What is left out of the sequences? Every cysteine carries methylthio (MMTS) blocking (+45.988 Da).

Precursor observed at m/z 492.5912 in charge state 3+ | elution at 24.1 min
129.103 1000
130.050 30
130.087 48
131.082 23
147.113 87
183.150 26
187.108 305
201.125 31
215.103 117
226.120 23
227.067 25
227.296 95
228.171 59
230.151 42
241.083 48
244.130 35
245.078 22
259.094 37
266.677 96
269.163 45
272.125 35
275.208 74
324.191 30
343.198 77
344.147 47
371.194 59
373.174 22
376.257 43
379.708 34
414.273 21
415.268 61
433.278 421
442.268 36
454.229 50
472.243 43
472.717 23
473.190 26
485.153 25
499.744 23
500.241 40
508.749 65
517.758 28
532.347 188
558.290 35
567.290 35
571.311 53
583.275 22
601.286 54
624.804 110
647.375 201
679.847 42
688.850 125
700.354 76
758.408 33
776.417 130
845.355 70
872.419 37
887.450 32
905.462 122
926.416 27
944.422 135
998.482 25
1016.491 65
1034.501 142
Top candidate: VKDVEEEDVGTKK (prob. 0.99)
Calculated mass: 1474.7515 Da
Mass error: +0.2 ppm
Matched intensity: 88%
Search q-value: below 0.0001
Neutral mass: 1474.752 Da
Order not shown by the fragments: none
Fragment matches:
129.10: y1-H2O
130.09: y1-NH3
147.11: y1
187.11: internal DV-CO
215.10: internal DV
227.07: internal ED-H2O
228.17: b2
230.15: internal TK
241.08: internal EE-H2O
244.13: internal KD
245.08: internal ED
259.09: internal EE
266.68: y5++
272.13: internal DVG
275.21: y2
324.19: y6++
343.20: b3
344.15: internal DVE
373.17: internal DVGT
376.26: y3
379.71: y7-H2O++
414.27: a4
415.27: y4-H2O
433.28: y4
442.27: b4
472.24: internal KDVE
472.72: b8++
473.19: internal DVEE
508.75: y9-H2O++
517.76: y9++
532.35: y5
558.29: y10-H2O++
567.29: y10++
571.31: b5
601.29: b11++
624.80: y11++
647.38: y6
679.85: y12-H2O++
688.85: y12++
700.35: b6
758.41: y7-H2O
776.42: y7
887.45: y8-H2O
905.46: y8
926.42: b8-H2O
944.42: b8
1016.49: y9-H2O
1034.50: y9

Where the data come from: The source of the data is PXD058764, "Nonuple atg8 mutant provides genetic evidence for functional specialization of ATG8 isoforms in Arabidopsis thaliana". Sample origin: Arabidopsis thaliana. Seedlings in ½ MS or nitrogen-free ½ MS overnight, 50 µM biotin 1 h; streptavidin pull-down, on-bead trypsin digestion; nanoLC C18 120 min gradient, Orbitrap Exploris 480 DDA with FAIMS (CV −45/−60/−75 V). Sample details: strain: Col-0; material: seedlings, 7-day-old; extract: streptavidin pull-down of biotinylated proteins, on-bead trypsin digest. Digestion was done with trypsin. Fragmentation: HCD; instrument: Orbitrap Exploris 480.